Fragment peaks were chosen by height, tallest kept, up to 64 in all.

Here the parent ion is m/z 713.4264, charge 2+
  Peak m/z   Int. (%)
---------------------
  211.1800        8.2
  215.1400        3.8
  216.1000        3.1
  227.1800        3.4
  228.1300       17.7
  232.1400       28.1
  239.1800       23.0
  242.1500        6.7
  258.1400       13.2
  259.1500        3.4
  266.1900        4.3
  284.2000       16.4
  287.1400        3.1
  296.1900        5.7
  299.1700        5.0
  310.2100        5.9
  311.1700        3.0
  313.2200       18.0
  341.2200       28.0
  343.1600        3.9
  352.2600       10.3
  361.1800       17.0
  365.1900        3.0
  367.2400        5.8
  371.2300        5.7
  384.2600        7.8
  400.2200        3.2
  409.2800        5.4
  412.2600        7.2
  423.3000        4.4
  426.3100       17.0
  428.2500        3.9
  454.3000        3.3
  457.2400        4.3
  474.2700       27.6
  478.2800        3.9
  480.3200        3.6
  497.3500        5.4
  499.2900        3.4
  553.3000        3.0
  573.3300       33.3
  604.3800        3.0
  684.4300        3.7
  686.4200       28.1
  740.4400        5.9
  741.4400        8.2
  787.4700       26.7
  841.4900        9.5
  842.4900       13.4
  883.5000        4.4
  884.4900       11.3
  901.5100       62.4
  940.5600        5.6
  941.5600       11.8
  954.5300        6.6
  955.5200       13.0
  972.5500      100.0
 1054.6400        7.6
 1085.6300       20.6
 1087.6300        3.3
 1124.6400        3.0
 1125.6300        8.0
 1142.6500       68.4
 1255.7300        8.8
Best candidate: GLLGLANTLVIEGR
Estimated probability: 99%
Modified residues: none; Molecular formula: C63H112N18O19; Monoisotopic mass: 1424.8351 Da; Mass error: +2.2 ppm; Intensity explained: 70%; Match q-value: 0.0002; Organism: Rattus norvegicus; Termini: one end was not made by the enzyme
What each peak is:
int TL 215.1400
int NT 216.1000
y2 232.1400
int GLA 242.1500
b3-H2O 266.1900
b3 284.2000
int LAN 299.1700
b4 341.2200
y3 361.1800
int LANT 400.2200
a5 426.3100
int NTLV 428.2500
b5 454.3000
y4-NH3 457.2400
y4 474.2700
y5 573.3300
y6 686.4200
b8 740.4400
y7 787.4700
y8-H2O 883.5000
y8-NH3 884.4900
y8 901.5100
y9-H2O 954.5300
y9-NH3 955.5200
y9 972.5500
y10 1085.6300
y11-H2O 1124.6400
y11-NH3 1125.6300
y11 1142.6500
y12 1255.7300

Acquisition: Sample origin: Rattus norvegicus. Enzymatic digestion was performed using trypsin. The peptides were measured on Q Exactive HF-X.